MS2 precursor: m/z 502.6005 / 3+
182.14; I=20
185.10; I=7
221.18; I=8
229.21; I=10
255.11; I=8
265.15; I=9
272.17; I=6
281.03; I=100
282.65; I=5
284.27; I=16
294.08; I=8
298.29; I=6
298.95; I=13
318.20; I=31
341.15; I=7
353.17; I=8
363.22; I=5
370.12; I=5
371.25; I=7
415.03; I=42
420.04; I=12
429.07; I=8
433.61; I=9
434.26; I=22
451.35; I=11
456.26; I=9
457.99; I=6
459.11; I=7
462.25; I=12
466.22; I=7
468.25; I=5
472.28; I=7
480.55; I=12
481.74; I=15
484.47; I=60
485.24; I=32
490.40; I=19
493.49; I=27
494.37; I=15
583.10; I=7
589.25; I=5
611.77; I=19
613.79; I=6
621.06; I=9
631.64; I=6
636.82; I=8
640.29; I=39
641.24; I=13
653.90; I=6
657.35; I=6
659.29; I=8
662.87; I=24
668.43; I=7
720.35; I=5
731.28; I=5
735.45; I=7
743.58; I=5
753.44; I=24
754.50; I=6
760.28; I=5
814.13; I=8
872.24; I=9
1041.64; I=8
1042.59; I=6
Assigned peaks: y9^2 484.47; y6 640.29; y7 or b8 753.44; b14^2 662.87; y1 182.14; y12^2 611.77; b3 284.27; y6+i 641.24; b10^2 462.25; y4-NH3 451.35; b9^2 433.61; y13^2 668.43; b14-H2O^2 653.90; y4 468.25
Candidates:
#1 AVLPTGDVIGDSAKY	99%
Calculated monoisotopic mass: 1504.7773 Da
Precursor error: +1.6 ppm
Share of listed intensity explained: 30%
Cleavages seen: 7 of 14
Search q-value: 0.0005
Order not shown by the fragments: A1-V2, P4-G6, D7-I9, S12-K14

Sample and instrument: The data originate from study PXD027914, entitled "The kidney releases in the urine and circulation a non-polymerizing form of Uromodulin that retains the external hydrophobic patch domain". Taxonomy: Homo sapiens. The sample: method: Orbitrap Fusion Lumos, chymotrypsin digest, CID. Enzyme: chymotrypsin. The method of fragmentation was CID. Fragment masses are of low resolution, good to about 0.5 m/z.